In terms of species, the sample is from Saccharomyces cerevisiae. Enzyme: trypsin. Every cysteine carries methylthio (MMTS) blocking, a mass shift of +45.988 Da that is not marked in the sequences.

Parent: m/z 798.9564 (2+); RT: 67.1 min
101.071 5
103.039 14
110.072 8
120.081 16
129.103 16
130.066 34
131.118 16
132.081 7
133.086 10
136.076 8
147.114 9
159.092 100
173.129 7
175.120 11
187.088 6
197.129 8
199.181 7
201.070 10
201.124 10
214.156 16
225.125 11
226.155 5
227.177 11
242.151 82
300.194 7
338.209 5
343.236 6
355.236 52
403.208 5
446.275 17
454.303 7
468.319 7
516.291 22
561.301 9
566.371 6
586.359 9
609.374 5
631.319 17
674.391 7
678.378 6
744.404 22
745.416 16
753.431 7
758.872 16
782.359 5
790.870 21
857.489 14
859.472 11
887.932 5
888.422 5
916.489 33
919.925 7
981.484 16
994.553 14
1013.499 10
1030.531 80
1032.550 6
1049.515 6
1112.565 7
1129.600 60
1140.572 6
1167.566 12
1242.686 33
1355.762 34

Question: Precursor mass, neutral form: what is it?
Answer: 1595.898 Da; that is (m/z − 1.00728) times 2.

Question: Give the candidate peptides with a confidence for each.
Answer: LQLLVNGNAIDALSR (confidence 99%)

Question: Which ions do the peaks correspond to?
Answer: b(2) (242.151); y(10) (1030.531); y(11) (1129.600); b(3) (355.236); y(13) (1355.762); y(9) (916.489); y(12) (1242.686); y(4) (446.275); a(2) (214.156); y(7) (745.416); y(1) (175.120); b(2)-NH3 (225.125); y(8) (859.472); int. LL (227.177); int. LS (201.124); y(10)-NH3 (1013.499); y(5) (561.301); b(4) (468.319); int. LL-CO (199.181); y(11)-NH3 (1112.565); int. QLLV (454.303); int. LS-CO (173.129); y(6) (674.391); b(3)-NH3 (338.209); immonium Q (101.071)

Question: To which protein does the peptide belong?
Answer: Translation factor GUF1, mitochondrial (GUF1, P46943), residues 534 to 548.

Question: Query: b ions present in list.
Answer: b2, b3 and b4.

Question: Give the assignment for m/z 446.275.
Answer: The ion at m/z 446.275 is y(4), corresponding to the last 4 residues (ALSR), charge 1+.

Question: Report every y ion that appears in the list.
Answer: y1, y4, y5, y6, y7, y8, y9, y10, y11, y12 and y13.